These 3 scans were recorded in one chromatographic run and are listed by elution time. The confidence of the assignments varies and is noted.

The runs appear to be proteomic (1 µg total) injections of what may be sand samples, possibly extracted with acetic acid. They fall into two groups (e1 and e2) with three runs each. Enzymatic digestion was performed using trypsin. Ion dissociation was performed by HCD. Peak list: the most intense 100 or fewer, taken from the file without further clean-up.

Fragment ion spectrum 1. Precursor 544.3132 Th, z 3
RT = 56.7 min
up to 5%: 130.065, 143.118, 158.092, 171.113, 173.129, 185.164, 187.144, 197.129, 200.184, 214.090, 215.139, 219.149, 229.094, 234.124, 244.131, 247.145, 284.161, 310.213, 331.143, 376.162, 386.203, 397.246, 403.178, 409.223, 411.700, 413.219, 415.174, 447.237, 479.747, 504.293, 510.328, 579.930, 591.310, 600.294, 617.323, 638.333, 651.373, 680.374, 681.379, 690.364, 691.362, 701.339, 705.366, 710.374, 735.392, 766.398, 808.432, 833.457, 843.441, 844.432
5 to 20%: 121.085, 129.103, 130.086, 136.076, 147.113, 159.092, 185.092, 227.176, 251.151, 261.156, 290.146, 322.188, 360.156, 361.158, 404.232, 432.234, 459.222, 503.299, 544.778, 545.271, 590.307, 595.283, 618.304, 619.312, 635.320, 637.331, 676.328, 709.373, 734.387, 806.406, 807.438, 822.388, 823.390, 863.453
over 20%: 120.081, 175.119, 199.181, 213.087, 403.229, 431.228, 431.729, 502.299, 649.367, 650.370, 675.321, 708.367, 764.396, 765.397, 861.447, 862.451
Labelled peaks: y1 +K = 147.11, y3 +GG = 261.16, y6 +C[+57.0215]TL = 635.32, y7 +V = 734.39, y8 +V = 833.46, b2 +SP = 185.09, b3 +V = 284.16, b4 +L = 397.25, b5 +I = 510.33, y1-H2O = 129.10, y1-NH3 = 130.09, y3-NH3 = 244.13, y7 13C = 735.39
Sequences that fit:
1) SPVLIQSAVVC[+57.0215]TLGGK at M+2 (prob. 0.90)
Bonds covered: 9 of 15
Residues the ladder does not order: S1-P2, Q6-A8, C11-L13

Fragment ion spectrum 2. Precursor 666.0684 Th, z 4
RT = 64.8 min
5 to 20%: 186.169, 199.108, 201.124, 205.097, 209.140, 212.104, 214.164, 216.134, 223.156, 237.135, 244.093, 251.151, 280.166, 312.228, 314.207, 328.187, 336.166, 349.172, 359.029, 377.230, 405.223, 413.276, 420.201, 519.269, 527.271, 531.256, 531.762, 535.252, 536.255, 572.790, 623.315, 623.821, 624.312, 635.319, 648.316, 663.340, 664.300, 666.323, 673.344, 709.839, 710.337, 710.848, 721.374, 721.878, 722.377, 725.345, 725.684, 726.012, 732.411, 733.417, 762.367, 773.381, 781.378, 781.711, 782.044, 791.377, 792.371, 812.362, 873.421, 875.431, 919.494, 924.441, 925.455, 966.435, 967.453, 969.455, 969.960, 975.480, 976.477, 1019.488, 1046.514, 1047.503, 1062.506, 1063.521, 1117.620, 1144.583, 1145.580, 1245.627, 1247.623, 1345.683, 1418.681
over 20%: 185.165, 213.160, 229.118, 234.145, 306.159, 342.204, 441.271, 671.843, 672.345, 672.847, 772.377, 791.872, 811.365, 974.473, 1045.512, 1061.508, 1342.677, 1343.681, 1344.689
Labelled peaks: y2 +SK = 234.15, y3 +D = 349.17, y4 +W = 535.25, y5 +E = 664.30, y6 +F = 811.37, y7 +I = 924.44, y8 +H = 1061.51, y8++ = 531.26, y10 +SV = 1247.62, y12 +GN = 1418.68, y12++ = 709.84, y13++ +Y = 791.38, y17++ = 969.46, y19+++ +HV = 725.35, y21+++ +PA = 781.38, b2 +GF = 205.10, b10 = 966.44, y2-H2O = 216.13, b8-H2O = 762.37, b16-NH3++ = 791.87, internal-GEG = 244.09, internal-PAH = 306.16, internal-PAHV = 405.22, internal-NPAH = 420.20, y8++ 13C = 531.76, y4 13C = 536.26, y12++ 13C = 710.34, y19+++ 13C = 725.68, y19+++ 13C2 = 726.01, y21+++ 13C = 781.71, y21+++ 13C2 = 782.04, b16-NH3++ 13C = 792.37, y6 13C = 812.36, y17++ 13C = 969.96, y8 13C = 1062.51
Sequences that fit:
1) GFNPAHVGEGLYGNSVHIFEWDSK at M+1 (prob. 0.40)
2) GFNPAHVGEGLYGN[+0.9840]SVHIFEWDSK (prob. 0.35)
The extra dalton could be deamidation or an isotope peak.

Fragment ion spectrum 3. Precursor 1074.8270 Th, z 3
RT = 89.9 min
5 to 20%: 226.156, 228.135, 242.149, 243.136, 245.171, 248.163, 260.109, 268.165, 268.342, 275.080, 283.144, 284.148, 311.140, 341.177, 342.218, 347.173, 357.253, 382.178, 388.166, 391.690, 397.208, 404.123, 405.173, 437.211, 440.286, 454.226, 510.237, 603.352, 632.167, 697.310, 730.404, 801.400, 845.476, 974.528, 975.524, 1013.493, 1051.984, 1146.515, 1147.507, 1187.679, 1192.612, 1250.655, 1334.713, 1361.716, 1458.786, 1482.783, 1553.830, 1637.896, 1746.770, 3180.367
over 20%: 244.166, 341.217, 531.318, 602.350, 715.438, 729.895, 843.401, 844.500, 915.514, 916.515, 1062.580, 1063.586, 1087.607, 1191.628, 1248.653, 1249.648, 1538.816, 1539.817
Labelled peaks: y2 +PK = 244.17, y3 +L = 357.25, y5 +SS = 531.32, y6 +A = 602.35, y7 +L = 715.44, y9 +AE = 915.51, y10 +F = 1062.58, y11 +E = 1191.63, y12 +G = 1248.65, y13 +L = 1361.72, y14 +P = 1458.79, y14++ = 729.90, b3 +VLQ = 341.22, b4 +V = 440.29, b7 +C[+57.0215]NE = 843.40, b10 +TSD = 1146.52, y2-H2O = 226.16, internal-QV = 228.14, internal-LQ = 242.15, internal-EL = 243.14, internal-GPL = 268.17, internal-C[+57.0215]N = 275.08, internal-QVC[+57.0215] = 388.17, internal-PLGE = 397.21, internal-C[+57.0215]NE = 404.12, y2 13C = 245.17, b3 13C = 342.22, y6 13C = 603.35, y9 13C = 916.52, y10 13C = 1063.59, y12 13C = 1249.65, y12 13C2 = 1250.66
Sequences that fit:
1) VLQVC[+57.0215]NETSDEDDSDGPLGEFAELASSLPK (prob. 0.99)
Precursor mass error: +1.0 ppm
Bonds covered: 15 of 29
Residues the ladder does not order: V1-Q3, C5-E7, T8-D10, E11-G16, A22-E23, P29-K30